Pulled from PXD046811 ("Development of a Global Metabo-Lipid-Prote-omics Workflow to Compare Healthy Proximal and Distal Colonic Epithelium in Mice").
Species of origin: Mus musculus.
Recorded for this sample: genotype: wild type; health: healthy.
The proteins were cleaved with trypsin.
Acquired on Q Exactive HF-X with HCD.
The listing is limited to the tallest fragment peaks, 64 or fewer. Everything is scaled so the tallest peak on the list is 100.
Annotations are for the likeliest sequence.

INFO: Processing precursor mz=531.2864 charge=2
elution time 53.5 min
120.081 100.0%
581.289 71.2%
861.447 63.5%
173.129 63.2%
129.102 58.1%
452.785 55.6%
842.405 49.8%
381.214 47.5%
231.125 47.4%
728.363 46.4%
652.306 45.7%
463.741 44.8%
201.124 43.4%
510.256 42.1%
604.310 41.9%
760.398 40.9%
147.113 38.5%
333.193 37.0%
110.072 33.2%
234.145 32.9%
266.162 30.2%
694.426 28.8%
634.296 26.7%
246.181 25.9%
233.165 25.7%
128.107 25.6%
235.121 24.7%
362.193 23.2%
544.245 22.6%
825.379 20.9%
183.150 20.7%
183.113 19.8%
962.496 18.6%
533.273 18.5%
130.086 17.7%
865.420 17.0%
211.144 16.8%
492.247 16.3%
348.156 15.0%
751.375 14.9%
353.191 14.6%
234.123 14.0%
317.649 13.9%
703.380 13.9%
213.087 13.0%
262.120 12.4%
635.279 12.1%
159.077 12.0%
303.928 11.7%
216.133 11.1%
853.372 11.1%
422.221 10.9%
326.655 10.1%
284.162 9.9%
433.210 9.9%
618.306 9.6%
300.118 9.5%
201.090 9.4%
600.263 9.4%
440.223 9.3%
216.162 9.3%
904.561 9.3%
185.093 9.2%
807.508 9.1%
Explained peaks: 129.10 (y1-18) | 130.09 (y1-17) | 147.11 (y1) | 173.13 (a2) | 183.11 (b2-18) | 201.12 (b2) | 284.16 (b3-18) | 333.19 (y2) | 422.22 (y8-18^2) | 533.27 (y4) | 604.31 (y5) | 703.38 (y6) | 760.40 (y7) | 861.45 (y8) | 962.50 (y9)
Possible peptides:
  VTTGVAAEWK, 99%
Formula: C48H76N12O15
Calculated mass: 1060.5553 Da
Matched intensity: 29%
Bonds covered: 8 of 9
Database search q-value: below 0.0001
Measured neutral mass: 1060.558 Da
Likely also present: KHPDSSVNFAEFSK [z=3] - 234.15 (y2) | 266.16 (b2) | 381.21 (y3) | 510.26 (y4) | 652.31 (b6) | 728.36 (y6) | 751.38 (b7) | 842.41 (y7) | 865.42 (b8)